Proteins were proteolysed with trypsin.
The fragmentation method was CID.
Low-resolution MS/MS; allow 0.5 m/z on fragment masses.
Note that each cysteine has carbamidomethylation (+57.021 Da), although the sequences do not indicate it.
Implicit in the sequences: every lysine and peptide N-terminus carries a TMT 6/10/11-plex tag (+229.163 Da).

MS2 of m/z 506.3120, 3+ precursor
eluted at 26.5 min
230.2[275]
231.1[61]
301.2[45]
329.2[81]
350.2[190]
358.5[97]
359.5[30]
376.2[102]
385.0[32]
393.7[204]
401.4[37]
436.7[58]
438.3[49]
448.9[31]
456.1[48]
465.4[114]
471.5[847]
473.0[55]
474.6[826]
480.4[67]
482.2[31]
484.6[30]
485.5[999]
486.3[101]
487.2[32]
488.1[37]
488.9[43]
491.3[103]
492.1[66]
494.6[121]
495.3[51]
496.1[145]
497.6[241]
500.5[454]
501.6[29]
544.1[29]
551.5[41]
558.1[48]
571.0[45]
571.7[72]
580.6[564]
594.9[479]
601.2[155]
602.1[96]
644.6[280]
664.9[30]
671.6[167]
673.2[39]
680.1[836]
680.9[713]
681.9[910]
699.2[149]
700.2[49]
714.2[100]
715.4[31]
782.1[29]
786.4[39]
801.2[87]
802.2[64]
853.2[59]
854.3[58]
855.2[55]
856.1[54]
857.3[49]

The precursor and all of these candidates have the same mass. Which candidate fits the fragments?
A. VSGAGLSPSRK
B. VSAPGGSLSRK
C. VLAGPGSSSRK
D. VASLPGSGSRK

VSGAGLSPSRK, option A.

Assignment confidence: 0.98
Fragment ions:
329.2  b1
358.5  y4^2
376.2  y1
500.5  parent-H2O^3
544.1  b4
594.9  y10^2
601.2  b5
714.2  b6
715.4  b6 13C
801.2  b7